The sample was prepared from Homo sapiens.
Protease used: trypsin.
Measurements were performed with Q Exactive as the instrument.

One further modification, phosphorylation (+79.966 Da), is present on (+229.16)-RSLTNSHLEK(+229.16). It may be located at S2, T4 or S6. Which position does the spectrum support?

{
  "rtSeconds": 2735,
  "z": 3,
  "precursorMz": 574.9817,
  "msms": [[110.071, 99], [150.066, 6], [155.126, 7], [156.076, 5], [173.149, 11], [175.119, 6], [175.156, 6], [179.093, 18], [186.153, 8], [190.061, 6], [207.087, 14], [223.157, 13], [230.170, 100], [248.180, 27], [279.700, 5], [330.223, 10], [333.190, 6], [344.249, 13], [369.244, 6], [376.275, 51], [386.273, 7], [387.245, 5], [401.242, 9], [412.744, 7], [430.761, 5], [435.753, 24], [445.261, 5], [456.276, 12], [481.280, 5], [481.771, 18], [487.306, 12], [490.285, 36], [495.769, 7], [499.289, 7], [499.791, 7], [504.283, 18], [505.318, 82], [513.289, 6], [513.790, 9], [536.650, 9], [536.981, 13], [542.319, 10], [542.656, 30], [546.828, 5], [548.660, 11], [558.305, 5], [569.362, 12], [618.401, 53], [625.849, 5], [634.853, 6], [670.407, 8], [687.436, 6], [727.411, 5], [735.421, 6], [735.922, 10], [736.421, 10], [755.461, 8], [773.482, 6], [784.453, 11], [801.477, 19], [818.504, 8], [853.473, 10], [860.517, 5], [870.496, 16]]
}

Localized to S6: (+229.16)-RSLTNS(+79.97)HLEK(+229.16). Modification at S6 explains b5 2+ at 401.242, b4 at 687.436 and b5 at 801.477; modification at T4 does not. Localization to S6 is in line with b5 2+ at 401.242, b4 at 687.436 and b5 at 801.477; localization to S2 is not.

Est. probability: 99%
Peaks accounted for:
y1 376.275
y2 505.318
y3 618.401
y4 755.461
b1 386.273
b4 687.436
b5 801.477
b5 2+ 401.242
y2-H2O 487.306
y5-H3PO4 2+ 412.744
b2-NH3 456.276
b3-NH3 569.362
b4-NH3 670.407
b5-NH3 784.453
b6-H3PO4 870.496
b6-H3PO4 2+ 435.753
b7-H3PO4 2+ 504.283
a5 773.482
prec-H3PO4 3+ 542.319
imm(H) 110.071
cleaved tag 230.170